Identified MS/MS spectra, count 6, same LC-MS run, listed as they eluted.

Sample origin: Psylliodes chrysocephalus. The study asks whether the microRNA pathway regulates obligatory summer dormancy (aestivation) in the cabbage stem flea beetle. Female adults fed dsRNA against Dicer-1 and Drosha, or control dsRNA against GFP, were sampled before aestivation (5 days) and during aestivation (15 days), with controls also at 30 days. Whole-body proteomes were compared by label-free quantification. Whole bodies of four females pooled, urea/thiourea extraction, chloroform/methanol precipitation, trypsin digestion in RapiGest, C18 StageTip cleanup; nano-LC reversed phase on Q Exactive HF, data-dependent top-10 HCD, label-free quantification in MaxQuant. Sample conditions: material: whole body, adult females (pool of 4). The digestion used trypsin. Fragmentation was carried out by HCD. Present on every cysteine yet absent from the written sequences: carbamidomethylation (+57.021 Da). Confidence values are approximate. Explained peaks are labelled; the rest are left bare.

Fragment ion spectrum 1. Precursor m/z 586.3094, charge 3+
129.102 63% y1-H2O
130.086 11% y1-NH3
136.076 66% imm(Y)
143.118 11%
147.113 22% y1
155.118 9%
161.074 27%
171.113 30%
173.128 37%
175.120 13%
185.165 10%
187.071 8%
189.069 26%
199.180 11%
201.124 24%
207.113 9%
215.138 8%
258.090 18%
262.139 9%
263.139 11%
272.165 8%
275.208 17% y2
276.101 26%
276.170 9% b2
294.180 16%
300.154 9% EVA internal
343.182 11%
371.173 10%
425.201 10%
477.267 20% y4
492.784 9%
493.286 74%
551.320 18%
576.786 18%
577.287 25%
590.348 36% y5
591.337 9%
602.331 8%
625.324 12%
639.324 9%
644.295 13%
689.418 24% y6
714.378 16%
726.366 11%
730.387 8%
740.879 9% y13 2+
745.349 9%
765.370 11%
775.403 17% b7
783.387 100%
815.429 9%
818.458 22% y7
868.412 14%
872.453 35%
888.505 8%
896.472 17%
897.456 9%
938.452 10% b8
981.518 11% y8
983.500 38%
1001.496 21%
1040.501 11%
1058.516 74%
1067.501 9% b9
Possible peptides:
1. FKEVAEAYEVLSDKK with an M+1 precursor (high, 99%)
Molecular formula: C80H126N18O26
Explained intensity: 28%
Residues the ladder does not order: F1-K2, E3-A7, S12-D13

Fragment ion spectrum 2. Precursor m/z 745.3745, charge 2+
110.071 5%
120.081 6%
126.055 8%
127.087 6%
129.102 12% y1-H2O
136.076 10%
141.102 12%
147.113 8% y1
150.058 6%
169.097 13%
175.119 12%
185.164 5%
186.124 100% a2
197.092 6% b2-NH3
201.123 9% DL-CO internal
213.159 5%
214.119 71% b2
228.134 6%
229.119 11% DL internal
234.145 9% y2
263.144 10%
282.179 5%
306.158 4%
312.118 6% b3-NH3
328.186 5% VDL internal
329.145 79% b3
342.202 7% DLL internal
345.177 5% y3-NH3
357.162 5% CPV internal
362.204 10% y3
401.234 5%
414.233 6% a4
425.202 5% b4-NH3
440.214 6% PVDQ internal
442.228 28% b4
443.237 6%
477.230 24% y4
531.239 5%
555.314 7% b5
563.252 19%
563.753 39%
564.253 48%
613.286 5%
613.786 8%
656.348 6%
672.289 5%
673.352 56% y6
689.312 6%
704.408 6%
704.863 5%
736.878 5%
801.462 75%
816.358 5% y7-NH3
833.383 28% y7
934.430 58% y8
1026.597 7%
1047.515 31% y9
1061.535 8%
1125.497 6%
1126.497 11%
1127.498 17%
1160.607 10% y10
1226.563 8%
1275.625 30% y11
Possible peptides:
1. NVDLLTCPVDQSK with an M+1 precursor (high, 99%)
Molecular formula: C62H105N17O23S
Explained intensity: 61%
Residues the ladder does not order: N1-V2, P8-V9

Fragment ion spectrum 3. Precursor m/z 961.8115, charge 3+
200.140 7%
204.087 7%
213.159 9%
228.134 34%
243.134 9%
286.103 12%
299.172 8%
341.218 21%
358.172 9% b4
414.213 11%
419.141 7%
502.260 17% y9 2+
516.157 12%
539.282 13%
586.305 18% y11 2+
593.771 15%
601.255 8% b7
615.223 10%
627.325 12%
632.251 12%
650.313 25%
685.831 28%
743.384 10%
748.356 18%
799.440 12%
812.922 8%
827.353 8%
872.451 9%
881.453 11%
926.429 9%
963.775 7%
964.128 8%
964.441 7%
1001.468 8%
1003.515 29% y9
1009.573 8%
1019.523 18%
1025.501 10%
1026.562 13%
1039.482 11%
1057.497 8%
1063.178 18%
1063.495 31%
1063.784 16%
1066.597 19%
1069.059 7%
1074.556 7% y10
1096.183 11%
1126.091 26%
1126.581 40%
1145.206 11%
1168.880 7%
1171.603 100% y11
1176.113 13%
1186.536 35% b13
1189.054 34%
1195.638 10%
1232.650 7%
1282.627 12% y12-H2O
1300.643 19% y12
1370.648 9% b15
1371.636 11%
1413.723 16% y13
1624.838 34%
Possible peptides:
1. ATNAGGEAQSIADIAVIEPAPDSMVEVVK with an M+1 precursor (fairly high, 90%)
Molecular formula: C123H204N32O45S
Explained intensity: 28%
Residues the ladder does not order: A1-A4, G5-E7, A8-D13, I14-A15, P21-K29

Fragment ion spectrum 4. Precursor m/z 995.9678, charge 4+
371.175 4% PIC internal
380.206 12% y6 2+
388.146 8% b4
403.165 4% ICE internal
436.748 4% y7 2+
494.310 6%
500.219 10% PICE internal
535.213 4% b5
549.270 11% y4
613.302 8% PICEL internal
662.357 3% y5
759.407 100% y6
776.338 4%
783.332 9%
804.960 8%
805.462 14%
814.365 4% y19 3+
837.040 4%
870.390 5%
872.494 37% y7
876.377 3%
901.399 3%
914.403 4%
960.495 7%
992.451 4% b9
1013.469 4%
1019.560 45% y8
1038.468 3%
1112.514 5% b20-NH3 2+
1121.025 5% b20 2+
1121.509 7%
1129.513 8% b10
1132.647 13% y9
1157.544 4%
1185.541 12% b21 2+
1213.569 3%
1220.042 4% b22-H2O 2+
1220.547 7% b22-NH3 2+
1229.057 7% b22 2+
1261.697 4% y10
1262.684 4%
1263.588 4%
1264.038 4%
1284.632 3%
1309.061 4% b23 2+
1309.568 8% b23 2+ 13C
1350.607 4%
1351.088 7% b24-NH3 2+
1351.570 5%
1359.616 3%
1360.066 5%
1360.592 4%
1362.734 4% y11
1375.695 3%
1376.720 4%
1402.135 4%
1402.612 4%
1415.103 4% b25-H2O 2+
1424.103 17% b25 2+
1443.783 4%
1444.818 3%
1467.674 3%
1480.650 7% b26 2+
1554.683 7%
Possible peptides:
1. SGNEFCIALHPGALAHYWTDESCTELFLPICELK with an M+2 precursor (fairly high, 90%)
Molecular formula: C178H264N44O54S3
Explained intensity: 70%
Residues the ladder does not order: S1-E4, C6-L9, P11-A15, H16-D20, C31-K34

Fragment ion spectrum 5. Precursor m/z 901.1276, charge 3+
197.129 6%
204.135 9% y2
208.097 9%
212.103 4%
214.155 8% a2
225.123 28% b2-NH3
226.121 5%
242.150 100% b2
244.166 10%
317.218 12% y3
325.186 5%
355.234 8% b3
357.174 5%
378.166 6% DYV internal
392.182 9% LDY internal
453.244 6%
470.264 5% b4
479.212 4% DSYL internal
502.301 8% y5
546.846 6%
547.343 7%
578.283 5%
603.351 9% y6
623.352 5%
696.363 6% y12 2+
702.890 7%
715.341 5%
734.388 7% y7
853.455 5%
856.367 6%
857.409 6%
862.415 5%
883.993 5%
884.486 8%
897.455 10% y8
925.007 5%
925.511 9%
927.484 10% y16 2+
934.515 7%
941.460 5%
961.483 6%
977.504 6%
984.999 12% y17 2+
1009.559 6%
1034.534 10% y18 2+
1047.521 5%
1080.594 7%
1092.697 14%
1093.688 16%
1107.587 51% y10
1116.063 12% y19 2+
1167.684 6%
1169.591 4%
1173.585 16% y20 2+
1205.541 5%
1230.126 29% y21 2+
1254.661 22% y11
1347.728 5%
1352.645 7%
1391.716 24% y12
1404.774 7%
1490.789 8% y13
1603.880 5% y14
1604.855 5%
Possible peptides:
1. LQLDYVDSYLVHFPIYMTGQLGK with an M+1 precursor (high, 99%)
Molecular formula: C127H190N28O35S
Explained intensity: 64%
Residues the ladder does not order: L1-Q2, S8-Y9, P14-I15, G19-Q20, G22-K23

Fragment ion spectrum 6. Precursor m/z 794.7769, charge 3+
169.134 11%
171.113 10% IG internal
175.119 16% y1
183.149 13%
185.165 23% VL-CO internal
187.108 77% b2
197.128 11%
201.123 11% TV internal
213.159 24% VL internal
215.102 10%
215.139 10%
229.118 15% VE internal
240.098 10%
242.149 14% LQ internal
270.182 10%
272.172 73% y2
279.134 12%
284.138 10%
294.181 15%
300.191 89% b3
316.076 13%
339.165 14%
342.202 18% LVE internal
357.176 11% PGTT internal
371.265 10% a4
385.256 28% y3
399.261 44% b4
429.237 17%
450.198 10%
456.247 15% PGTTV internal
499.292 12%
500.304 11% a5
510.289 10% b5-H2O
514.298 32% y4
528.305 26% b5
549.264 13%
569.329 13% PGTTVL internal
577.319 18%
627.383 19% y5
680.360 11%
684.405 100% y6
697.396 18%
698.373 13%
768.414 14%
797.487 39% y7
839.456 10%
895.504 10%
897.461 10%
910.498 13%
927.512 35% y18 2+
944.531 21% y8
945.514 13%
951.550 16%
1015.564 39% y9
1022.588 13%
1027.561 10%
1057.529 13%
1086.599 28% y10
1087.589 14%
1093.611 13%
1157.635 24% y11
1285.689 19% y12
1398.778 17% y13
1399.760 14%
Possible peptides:
1. SVLVEPGTTVLQAAAM(ox)IGIEIPR with an M+1 precursor (high, 99%)
Molecular formula: C105H181N27O33S
Explained intensity: 69%
Residues the ladder does not order: S1-V2, P6-V10